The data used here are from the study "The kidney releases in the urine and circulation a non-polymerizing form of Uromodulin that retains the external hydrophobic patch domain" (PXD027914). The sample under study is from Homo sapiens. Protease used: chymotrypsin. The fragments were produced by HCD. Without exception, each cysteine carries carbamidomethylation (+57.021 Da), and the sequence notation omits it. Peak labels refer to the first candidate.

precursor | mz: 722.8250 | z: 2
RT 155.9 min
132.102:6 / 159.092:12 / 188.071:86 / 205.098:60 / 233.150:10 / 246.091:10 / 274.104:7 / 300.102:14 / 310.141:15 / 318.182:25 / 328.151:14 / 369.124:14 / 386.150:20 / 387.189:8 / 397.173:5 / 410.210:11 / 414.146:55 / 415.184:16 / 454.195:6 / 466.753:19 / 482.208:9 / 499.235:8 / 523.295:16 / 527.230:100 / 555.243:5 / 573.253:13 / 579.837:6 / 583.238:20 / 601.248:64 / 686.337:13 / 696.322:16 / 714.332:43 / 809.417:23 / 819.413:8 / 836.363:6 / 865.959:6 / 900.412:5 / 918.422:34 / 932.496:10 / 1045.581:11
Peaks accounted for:
205.098,y1
318.182,y2
918.422,y8
300.102,b3
414.146,b4
527.230,b5
900.412,y8-H2O
836.363,b8-H2O
386.150,a4
499.235,a5
274.104,ESG internal
310.141,PTE-H2O internal
328.151,PTE internal
387.189,SGEL internal
415.184,PTES internal
601.248,PTESGE internal
159.092,immonium W
Likeliest peptide: [Gln->pyro-Glu]-QGMNLPTESGELW [fairly confident]
Chemical formula: C63H93N15O22S; Calculated monoisotopic mass: 1443.6340 Da; Mass error: +1.0 ppm; Bond coverage: 5 of 12